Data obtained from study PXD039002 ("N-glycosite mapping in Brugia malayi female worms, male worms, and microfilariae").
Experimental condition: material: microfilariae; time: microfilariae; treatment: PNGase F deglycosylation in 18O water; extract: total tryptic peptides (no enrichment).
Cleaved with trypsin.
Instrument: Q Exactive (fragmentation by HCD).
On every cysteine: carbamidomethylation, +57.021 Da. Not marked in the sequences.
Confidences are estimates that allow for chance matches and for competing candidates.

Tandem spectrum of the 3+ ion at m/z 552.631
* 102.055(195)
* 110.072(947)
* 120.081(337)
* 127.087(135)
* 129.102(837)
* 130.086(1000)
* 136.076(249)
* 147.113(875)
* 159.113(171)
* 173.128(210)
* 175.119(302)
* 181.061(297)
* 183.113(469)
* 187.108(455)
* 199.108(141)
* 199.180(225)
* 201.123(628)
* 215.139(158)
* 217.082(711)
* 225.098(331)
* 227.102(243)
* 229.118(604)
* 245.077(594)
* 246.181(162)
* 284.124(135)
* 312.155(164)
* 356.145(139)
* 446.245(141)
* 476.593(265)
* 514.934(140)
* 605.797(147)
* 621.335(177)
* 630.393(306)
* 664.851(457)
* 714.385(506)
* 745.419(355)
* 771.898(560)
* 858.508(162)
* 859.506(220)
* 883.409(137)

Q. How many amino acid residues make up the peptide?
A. A total of 14 residues.

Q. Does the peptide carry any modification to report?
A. None.

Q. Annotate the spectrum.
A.
mz,ion
147.113,y1 +K
246.181,y2 +V
621.335,y10²⁺
664.851,y11²⁺ +S
714.385,y12²⁺ +V
476.593,y12³⁺
771.898,y13²⁺ +D
514.934,y13³⁺
229.118,b2 +LD
605.797,b10²⁺
129.102,y1-H2O
130.086,y1-NH3
215.139,y4-NH3²⁺
201.123,a2
159.113,VS-CO internal
187.108,VS internal
199.108,PE-CO internal
225.098,SH internal
227.102,PE internal
356.145,PEE internal
102.055,imm(E)
110.072,imm(H)
120.081,imm(F)

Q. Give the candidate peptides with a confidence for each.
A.
1. LDVSHFRPEELSVK (99%)